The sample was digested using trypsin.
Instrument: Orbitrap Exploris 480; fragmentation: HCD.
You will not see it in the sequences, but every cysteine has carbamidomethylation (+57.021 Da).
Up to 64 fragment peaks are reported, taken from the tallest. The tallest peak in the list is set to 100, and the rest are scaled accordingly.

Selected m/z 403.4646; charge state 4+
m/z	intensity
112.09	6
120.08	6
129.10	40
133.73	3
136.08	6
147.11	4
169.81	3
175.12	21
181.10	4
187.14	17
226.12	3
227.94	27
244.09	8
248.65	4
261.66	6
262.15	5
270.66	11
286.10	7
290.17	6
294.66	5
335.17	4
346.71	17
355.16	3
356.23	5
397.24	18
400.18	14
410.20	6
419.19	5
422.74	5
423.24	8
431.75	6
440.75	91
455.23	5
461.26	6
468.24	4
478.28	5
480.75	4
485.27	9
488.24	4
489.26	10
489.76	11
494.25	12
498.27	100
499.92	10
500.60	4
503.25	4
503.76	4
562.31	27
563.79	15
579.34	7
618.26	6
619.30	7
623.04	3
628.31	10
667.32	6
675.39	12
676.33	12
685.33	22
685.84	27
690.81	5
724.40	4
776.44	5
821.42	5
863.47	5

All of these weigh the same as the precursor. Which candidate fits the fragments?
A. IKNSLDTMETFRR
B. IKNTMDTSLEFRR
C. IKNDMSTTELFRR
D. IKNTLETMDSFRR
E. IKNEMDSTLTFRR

Answer: E

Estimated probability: 99%
Assigned peaks:
m/z 498.27: y8^2+
m/z 440.75: y7^2+
m/z 562.31: y4-NH3
m/z 685.84: y11^2+ isotope
m/z 685.33: y11^2+
m/z 175.12: y1
m/z 397.24: y6^2+
m/z 346.71: y5^2+
m/z 563.79: y9^2+
m/z 676.33: y11-H2O^2+
m/z 675.39: y5-NH3
m/z 489.76: y8-NH3^2+
m/z 628.31: y10^2+
m/z 499.92: y12^3+
m/z 489.26: y8-H2O^2+
m/z 485.27: b4
m/z 244.09: int. NE
m/z 579.34: y4
m/z 619.30: y10-H2O^2+
m/z 120.08: imm. F
m/z 431.75: y7-H2O^2+
m/z 290.17: y4^2+
m/z 112.09: imm. R-NH3
m/z 461.26: y3-NH3
m/z 356.23: b3
m/z 863.47: y7-NH3
m/z 478.28: y3
m/z 776.44: y6-NH3
m/z 468.24: b4-NH3